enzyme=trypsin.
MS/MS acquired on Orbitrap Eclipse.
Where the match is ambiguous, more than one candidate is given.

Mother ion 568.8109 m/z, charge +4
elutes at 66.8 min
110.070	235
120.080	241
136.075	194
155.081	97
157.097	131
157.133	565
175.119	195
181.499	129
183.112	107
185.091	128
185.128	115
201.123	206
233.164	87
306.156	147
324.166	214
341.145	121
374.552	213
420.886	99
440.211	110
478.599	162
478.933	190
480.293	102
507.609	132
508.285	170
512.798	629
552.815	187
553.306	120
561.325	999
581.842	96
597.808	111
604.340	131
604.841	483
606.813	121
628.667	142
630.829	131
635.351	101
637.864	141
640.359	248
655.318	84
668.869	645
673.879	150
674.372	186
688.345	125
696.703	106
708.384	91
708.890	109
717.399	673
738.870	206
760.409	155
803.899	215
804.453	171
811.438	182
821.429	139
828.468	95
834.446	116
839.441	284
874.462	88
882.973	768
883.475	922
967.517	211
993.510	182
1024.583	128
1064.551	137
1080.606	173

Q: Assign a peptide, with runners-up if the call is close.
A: AISVHPSFPGASPPVSALERPR
Estimated probability: 0.99

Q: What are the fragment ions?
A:
175.119	y1
828.468	y7
1024.583	y9
512.798	y9(2+)
561.325	y10(2+)
374.552	y10(3+)
604.841	y11(2+)
640.359	y12(2+)
668.869	y13(2+)
717.399	y14(2+)
478.599	y14(3+)
834.446	y16(2+)
882.973	y17(2+)
696.703	y20(3+)
185.128	b2
508.285	b5
839.441	b8
993.510	b10
1064.551	b11
811.438	y7-17
552.815	y10-17(2+)
708.384	y14-18(2+)
874.462	y17-17(2+)
821.429	b8-18
157.133	a2
480.293	a5
155.081	int. PG
157.097	int. PS-28
183.112	int. IS-18
185.091	int. PS
201.123	int. IS
306.156	int. SVH-18
324.166	int. SVH
110.070	immonium H
120.080	immonium F
478.933	y14(3+)+i
708.890	y14-18(2+)+i
883.475	y17(2+)+i

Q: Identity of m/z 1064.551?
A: m/z 1064.551 is assigned as b11, that is, the first 11 residues (AISVHPSFPGA), charge 1+.

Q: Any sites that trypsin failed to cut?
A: Zero.

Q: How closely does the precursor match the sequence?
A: Computed m/z 568.8104, giving +0.9 ppm error.

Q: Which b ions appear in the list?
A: b2, b5, b8, b10 and b11.